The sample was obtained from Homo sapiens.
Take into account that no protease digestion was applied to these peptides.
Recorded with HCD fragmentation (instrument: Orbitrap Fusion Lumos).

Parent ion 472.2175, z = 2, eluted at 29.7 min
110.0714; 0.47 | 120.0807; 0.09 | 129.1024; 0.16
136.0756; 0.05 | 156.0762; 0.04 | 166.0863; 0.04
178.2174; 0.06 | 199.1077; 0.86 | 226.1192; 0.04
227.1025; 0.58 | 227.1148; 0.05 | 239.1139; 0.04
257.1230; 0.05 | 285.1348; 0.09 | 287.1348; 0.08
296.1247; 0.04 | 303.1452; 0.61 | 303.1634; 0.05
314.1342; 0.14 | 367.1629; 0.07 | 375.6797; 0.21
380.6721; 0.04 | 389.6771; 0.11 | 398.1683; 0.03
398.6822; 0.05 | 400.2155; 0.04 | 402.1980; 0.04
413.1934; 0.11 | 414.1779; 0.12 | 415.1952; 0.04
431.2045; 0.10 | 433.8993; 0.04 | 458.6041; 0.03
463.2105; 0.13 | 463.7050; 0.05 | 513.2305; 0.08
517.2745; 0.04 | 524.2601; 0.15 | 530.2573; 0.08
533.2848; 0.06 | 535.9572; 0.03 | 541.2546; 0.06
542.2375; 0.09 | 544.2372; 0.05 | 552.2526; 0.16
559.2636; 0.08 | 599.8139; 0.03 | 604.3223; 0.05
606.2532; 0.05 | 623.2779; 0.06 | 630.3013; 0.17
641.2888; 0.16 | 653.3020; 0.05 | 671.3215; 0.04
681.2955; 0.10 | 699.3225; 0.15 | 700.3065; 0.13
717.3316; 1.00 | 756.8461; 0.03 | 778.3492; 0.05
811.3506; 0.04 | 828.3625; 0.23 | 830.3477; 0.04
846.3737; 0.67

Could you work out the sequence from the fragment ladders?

Precursor m/z 472.2175 at 2+ works out to 942.420 Da neutral mass.

Reading from the C-terminal end, the y series starts at water plus a proton (19.018):
y1 166.0863: +147.0685 = F
y2 303.1452: +137.0589 = H
y3 431.2045: +128.0593 = Q
y4 559.2636: +128.0591 = Q
y5 630.3013: +71.0377 = A
y6 717.3316: +87.0303 = S
y7 846.3737: +129.0421 = E
Gap between the last y ion and the whole peptide (MH+): 97.05 = P

Start at 1.007 (a proton) and follow the b series from the N-terminus:
b2 227.1025: +226.0952 = tentatively E + P, order unknown
b3 314.1342: +87.0317 = S
b5 513.2305: +199.0963 = tentatively A + Q, order unknown
b6 641.2888: +128.0583 = Q
b7 778.3492: +137.0604 = H
Gap from the last b ion to MH+ - H2O: 147.07 = F

The peptide assignment is PESAQQHF, for which the calculated mass is 942.420 Da.

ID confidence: 99%
Interpreted peaks:
ion	m/z
H immonium	110.0714
F immonium	120.0807
y1	166.0863
a2	199.1077
b2	227.1025
int(QQ)	257.1230
y2-H2O	285.1348
int(SAQ)	287.1348
b3-H2O	296.1247
y2	303.1452
b3	314.1342
b4-H2O	367.1629
b7-H2O^2	380.6721
b7^2	389.6771
y3-H2O	413.1934
y3-NH3	414.1779
int(SAQQ)	415.1952
y3	431.2045
precursor-H2O^2	463.2105
precursor-NH3^2	463.7050
b5	513.2305
y4-H2O	541.2546
y4-NH3	542.2375
y4	559.2636
b6-H2O	623.2779
y5	630.3013
b6	641.2888
y6-H2O	699.3225
y6-NH3	700.3065
y6	717.3316
b7	778.3492
y7-H2O	828.3625
y7	846.3737